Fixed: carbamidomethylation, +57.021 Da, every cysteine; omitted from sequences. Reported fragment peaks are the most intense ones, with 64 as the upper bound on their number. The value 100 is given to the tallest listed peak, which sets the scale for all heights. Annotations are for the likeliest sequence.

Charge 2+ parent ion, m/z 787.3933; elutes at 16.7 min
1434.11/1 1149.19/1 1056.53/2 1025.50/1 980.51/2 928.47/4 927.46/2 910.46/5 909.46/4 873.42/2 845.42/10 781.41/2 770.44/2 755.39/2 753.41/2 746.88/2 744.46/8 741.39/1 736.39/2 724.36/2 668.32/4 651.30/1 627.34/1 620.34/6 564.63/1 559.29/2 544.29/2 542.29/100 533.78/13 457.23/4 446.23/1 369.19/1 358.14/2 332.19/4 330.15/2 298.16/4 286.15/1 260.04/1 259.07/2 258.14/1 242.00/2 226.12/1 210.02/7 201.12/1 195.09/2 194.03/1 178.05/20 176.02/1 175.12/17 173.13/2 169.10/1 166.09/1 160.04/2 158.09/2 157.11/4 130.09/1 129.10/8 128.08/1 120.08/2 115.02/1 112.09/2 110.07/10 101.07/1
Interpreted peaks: 332.19 = y3 +GQK, 446.23 = y4 +N, 980.51 = y9, 559.29 = y10^2+ +H, 259.07 = b2 +(-17.03)-QM(+15.99), 358.14 = b3 +V, 651.30 = b6 +VHG, 129.10 = y1-H2O, 130.09 = y1-NH3, 258.14 = y2-NH3, 330.15 = a3, 755.39 = prec-CH4SO^2+, 101.07 = immonium Q, 110.07 = immonium H
First choice: (-17.03)-QM(+15.99)VVHGHIQVNGQK - 90%
Elemental formula: C67H108N22O20S | Matched intensity: 13% | Measured neutral mass: 1572.772 Da

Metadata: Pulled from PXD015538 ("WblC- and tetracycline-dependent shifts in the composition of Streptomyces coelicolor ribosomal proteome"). The sample was prepared from Streptomyces coelicolor A3(2). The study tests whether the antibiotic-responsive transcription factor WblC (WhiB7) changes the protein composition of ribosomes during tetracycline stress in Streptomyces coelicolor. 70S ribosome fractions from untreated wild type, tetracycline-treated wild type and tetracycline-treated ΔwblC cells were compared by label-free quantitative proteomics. YEME cultures treated with 0.25 µg/ml tetracycline for 2 h; 70S ribosomes purified by sucrose gradient, urea denatured, reduced, alkylated, trypsin digested, C18 cleaned; nanoLC C18 100 min gradient, Q Exactive HCD, label-free quantification in MaxQuant. Sample conditions: strain: A3(2); material: 70S ribosome fraction; genotype: wild type; treatment: untreated. Peptides were produced with trypsin as the protease. Tandem mass spectra were obtained on Q Exactive by means of HCD fragmentation.